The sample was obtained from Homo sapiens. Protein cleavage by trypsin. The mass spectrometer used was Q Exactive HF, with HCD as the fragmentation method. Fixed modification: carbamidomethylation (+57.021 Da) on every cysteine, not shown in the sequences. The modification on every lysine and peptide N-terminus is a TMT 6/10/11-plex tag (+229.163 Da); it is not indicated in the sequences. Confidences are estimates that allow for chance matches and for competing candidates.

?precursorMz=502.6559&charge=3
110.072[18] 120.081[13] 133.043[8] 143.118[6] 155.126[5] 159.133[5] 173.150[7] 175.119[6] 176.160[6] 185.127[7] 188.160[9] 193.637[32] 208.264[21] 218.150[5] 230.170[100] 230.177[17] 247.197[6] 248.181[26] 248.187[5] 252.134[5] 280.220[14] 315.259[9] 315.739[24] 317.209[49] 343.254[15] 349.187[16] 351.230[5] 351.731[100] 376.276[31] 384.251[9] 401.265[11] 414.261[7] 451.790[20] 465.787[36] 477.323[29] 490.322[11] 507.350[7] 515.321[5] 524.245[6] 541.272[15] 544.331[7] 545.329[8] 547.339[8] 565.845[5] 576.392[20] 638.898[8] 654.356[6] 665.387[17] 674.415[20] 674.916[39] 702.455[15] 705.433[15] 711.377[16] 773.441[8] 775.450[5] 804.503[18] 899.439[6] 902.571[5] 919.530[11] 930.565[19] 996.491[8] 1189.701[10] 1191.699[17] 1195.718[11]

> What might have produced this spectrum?
KDVEVTK
Certainty: 99%

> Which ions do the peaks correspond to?
whole tag (230.170) | b(2)(2+) (351.731) | y(1) (376.276) | b(3)(2+) (401.265) | b(4)(2+) (465.787) | y(2) (477.323) | b(5)(2+) (515.321) | b(6)(2+) (565.845) | y(3) (576.392) | b(2) (702.455) | y(4) (705.433) | y(5) (804.503) | a(4) (902.571) | y(6) (919.530) | b(4) (930.565)